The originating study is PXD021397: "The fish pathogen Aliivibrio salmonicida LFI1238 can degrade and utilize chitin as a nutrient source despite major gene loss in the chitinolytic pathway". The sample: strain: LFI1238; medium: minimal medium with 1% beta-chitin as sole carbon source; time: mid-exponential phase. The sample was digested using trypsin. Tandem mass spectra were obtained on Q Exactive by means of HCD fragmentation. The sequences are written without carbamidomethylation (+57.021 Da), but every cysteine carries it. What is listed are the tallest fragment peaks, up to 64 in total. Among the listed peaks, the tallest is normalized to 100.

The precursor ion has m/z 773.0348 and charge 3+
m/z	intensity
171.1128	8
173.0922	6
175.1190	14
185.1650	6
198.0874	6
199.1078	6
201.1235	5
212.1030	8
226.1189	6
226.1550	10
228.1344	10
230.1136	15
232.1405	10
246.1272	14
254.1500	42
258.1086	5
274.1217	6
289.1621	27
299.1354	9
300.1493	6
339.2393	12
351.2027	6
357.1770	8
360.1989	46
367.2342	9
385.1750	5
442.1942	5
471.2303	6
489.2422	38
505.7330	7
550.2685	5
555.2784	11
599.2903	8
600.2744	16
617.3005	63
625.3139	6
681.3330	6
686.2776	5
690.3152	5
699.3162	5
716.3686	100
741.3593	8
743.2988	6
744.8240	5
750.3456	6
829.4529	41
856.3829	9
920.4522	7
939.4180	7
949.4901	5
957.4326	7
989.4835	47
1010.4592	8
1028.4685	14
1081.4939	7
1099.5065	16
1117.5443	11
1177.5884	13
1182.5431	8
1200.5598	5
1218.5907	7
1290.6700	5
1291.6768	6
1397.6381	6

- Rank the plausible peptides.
  - LGPTGEWDTAATQCIVQEAGGR (prob. 0.99)

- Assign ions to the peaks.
  b2+ = 171.1128 | internal-TA = 173.0922 | y1+ = 175.1190 | internal-PT = 199.1078 | internal-TQ-H2O = 212.1030 | internal-VQ = 228.1344 | internal-TQ = 230.1136 | y2+ = 232.1405 | internal-CI-CO = 246.1272 | internal-QE = 258.1086 | internal-CI = 274.1217 | y3+ = 289.1621 | y6-H2O++ = 300.1493 | b4-H2O+ = 351.2027 | internal-VQE = 357.1770 | y4+ = 360.1989 | internal-PTGE = 385.1750 | y5-H2O+ = 471.2303 | y5+ = 489.2422 | y10-H2O++ = 550.2685 | b6+ = 555.2784 | y6-H2O+ = 599.2903 | y6-NH3+ = 600.2744 | y6+ = 617.3005 | internal-PTGEWD = 686.2776 | y7+ = 716.3686 | b7+ = 741.3593 | y8+ = 829.4529 | b8+ = 856.3829 | b9-H2O+ = 939.4180 | b9+ = 957.4326 | y9+ = 989.4835 | b10-H2O+ = 1010.4592 | b10+ = 1028.4685 | b11-H2O+ = 1081.4939 | b11+ = 1099.5065 | y10+ = 1117.5443 | b12-H2O+ = 1182.5431 | b12+ = 1200.5598 | y11+ = 1218.5907